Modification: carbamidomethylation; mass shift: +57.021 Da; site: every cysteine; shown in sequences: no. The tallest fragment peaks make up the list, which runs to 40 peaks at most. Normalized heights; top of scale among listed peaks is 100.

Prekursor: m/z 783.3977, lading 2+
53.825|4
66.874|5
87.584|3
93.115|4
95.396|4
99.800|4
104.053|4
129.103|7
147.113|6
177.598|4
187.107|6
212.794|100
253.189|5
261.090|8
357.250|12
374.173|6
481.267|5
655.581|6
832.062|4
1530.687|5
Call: MEISKEETFNPIK
Confidence in the match: good
Molecular formula: C69H112N16O23S; Calculated mass: 1564.7807 Da; Error: +0.1 ppm; Bond coverage: 4 of 12; From protein: Inorganic pyrophosphatase (CNAG_02545, J9VM09); Organism: Cryptococcus neoformans; Observed mass: 1564.781 Da; Residues the ladder does not order: M1-E2, S4-N10, P11-I12
Fragment assignments: 104.05 imm(M) | 129.10 y1-H2O | 147.11 y1 | 261.09 b2 | 357.25 y3 | 374.17 b3

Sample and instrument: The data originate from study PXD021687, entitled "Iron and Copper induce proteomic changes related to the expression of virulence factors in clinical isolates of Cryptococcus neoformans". The specimen is from Cryptococcus neoformans VNI. Sample conditions: strain: clinical isolate 2807 (VNI); material: cytoplasmic protein extract of yeast cells; medium: minimal medium. Proteins were subjected to digestion with trypsin. Recorded on Q Exactive HF.